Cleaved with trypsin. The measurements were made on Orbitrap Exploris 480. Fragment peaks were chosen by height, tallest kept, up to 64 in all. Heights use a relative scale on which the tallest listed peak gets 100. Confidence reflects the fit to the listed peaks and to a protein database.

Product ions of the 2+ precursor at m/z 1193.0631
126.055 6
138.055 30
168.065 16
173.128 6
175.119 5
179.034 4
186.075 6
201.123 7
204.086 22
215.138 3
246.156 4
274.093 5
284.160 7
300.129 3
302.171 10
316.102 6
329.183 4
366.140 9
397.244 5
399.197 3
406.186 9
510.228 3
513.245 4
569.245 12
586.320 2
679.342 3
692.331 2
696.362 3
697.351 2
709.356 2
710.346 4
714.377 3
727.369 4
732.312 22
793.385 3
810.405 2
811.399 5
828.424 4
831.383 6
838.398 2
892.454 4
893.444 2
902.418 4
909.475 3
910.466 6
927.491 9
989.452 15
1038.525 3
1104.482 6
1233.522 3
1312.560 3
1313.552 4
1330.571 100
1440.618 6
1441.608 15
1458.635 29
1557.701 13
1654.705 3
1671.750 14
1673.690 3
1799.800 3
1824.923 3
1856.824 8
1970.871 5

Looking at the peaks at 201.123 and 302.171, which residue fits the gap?
The gap is 101.048, which matches threonine (T), residue mass 101.048.

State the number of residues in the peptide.
21 residues long.

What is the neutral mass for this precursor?
It is 2384.112 Da, since (m/z − 1.00728) × 2 gives that value.

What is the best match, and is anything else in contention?
TVTLNGQNVQPEDSAVYYC[+57.0215]AR
ID confidence: 99%

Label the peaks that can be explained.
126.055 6 ?
138.055 30 ?
168.065 16 ?
173.128 6 a2
175.119 5 y1
179.034 4 ?
186.075 6 ?
201.123 7 b2
204.086 22 ?
215.138 3 int(TL)
246.156 4 y2
274.093 5 ?
284.160 7 b3-18
300.129 3 int(NGQ)
302.171 10 b3
316.102 6 ?
329.183 4 int(TLN)
366.140 9 ?
397.244 5 b4-18
399.197 3 int(GQNV)
406.186 9 y3
510.228 3 ?
513.245 4 ?
569.245 12 y4
586.320 2 b6
679.342 3 ?
692.331 2 ?
696.362 3 b7-18
697.351 2 b7-17
709.356 2 ?
710.346 4 ?
714.377 3 b7
727.369 4 ?
732.312 22 y5
793.385 3 ?
810.405 2 b8-18
811.399 5 b8-17
828.424 4 b8
831.383 6 y6
838.398 2 ?
892.454 4 ?
893.444 2 ?
902.418 4 y7
909.475 3 b9-18
910.466 6 b9-17
927.491 9 b9
989.452 15 y8
1038.525 3 b10-17
1104.482 6 y9
1233.522 3 y10
1312.560 3 y11-18
1313.552 4 y11-17
1330.571 100 y11
1440.618 6 y12-18
1441.608 15 y12-17
1458.635 29 y12
1557.701 13 y13
1654.705 3 y14-17
1671.750 14 y14
1673.690 3 ?
1799.800 3 y15
1824.923 3 ?
1856.824 8 y16
1970.871 5 y17

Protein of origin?
IgD heavy chain transmembrane form (A0A2H4FY98), residues 92 to 112; number of other genes with the same peptide: 12.

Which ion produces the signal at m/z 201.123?
m/z 201.123, ion b2, the first 2 residues (TV), charge 1+.

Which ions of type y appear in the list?
y1, y2, y3, y4, y5, y6, y7, y8, y9, y10, y11, y12, y13, y14, y15, y16 and y17.